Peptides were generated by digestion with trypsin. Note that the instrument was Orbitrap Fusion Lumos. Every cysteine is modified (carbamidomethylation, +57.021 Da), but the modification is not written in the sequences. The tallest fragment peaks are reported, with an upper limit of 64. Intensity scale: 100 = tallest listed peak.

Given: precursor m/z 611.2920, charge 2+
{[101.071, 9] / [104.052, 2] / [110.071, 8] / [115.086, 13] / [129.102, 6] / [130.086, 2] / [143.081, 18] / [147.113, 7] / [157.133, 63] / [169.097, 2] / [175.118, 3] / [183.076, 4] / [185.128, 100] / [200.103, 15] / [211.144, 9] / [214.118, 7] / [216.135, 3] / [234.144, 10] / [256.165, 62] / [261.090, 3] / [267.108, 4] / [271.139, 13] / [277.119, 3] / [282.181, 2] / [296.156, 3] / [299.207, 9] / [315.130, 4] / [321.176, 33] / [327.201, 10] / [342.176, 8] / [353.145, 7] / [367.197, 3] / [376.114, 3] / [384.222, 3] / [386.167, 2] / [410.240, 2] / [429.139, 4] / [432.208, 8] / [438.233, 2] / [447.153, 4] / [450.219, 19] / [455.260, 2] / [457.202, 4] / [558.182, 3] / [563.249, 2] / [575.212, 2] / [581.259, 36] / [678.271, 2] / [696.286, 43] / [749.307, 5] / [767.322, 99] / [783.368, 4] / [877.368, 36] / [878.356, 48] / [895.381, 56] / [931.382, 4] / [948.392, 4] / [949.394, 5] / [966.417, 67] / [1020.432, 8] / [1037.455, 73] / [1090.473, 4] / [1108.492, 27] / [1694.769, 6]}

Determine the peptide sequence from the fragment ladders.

For the precursor at m/z 611.2920 in charge state 2+, the neutral mass is 1220.569 Da.

Take water plus a proton (19.018) as the start and read the y series from the C-terminus:
y1 147.113: +128.095 = K
y2 234.144: +87.031 = S
y3 321.176: +87.032 = S
y4 450.219: +129.043 = E
y5 581.259: +131.040 = M
y6 696.286: +115.027 = D
y7 767.322: +71.036 = A
y8 895.381: +128.059 = Q
y9 966.417: +71.036 = A
y10 1037.455: +71.038 = A
y11 1108.492: +71.037 = A
From the last y ion up to MH+: 113.08 = L/I

Starting from a proton (1.007), the b series reads from the N-terminus:
b2 185.128: +184.121 = a gap that fits A + L/I (order open)
b3 256.165: +71.037 = A
b4 327.201: +71.036 = A
b5 455.260: +128.059 = Q

The peptide assignment is LAAAQADMESSK, for which the calculated mass is 1220.571 Da. The ladders do not distinguish L from I.

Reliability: confident
Matched peaks: {"imm(Q)": 101.071, "imm(M)": 104.052, "internal AA-CO": 115.086, "y1-H2O": 129.102, "y1-NH3": 130.086, "internal AA": 143.081, "y1": 147.113, "a2": 157.133, "b2": 185.128, "internal AQ": 200.103, "internal AAA": 214.118, "y2-H2O": 216.135, "y2": 234.144, "b3": 256.165, "internal ME": 261.090, "internal AAQ": 271.139, "a4": 299.207, "internal QAD": 315.130, "y3": 321.176, "b4": 327.201, "internal AAAQ": 342.176, "internal DME": 376.114, "internal AQAD": 386.167, "y4-H2O": 432.208, "b5-NH3": 438.233, "internal ADME": 447.153, "y4": 450.219, "b5": 455.260, "y5-H2O": 563.249, "y5": 581.259, "y6-H2O": 678.271, "y6": 696.286, "y7-H2O": 749.307, "y7": 767.322, "y8-H2O": 877.368, "y8-NH3": 878.356, "y8": 895.381, "y9-NH3": 949.394, "y9": 966.417, "y10-NH3": 1020.432, "y10": 1037.455, "y11-H2O": 1090.473, "y11": 1108.492}